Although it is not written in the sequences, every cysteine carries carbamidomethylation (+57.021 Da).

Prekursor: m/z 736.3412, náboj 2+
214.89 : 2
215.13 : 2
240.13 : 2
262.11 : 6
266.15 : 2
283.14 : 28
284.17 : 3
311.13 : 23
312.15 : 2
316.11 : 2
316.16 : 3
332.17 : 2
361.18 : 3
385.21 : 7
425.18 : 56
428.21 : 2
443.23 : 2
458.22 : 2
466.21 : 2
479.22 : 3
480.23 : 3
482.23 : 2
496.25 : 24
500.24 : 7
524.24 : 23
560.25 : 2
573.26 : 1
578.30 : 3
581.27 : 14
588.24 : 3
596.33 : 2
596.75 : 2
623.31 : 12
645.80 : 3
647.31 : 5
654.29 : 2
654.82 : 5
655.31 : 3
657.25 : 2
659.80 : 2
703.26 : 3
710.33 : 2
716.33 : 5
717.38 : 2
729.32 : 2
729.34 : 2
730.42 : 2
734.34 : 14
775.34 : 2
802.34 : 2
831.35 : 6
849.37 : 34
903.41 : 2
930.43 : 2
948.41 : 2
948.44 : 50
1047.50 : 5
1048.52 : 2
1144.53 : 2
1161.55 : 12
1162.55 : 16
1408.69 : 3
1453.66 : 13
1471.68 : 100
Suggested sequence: YFNVVDSFDTHK
ID confidence: very strong
Chemical formula: C68H94N16O21 | Cleavages seen: 10 of 11 | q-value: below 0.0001
Ions assigned: 283.14 = a2 | 284.17 = y2 | 311.13 = b2 | 361.18 = internal FNV | 385.21 = y3 | 425.18 = b3 | 428.21 = internal NVVD | 466.21 = y8-NH3^2 | 482.23 = y4-H2O | 496.25 = a4 | 500.24 = y4 | 524.24 = b4 | 581.27 = y10^2 | 623.31 = b5 | 645.80 = y11-H2O^2 | 647.31 = y5 | 654.29 = b11-H2O^2 | 654.82 = y11^2 | 716.33 = y6-H2O | 734.34 = y6 | 831.35 = y7-H2O | 849.37 = y7 | 930.43 = y8-H2O | 948.44 = y8 | 1047.50 = y9 | 1144.53 = y10-NH3 | 1161.55 = y10 | 1162.55 = y10 M+1 | 1471.68 = precursor

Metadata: Proteins were digested with trypsin.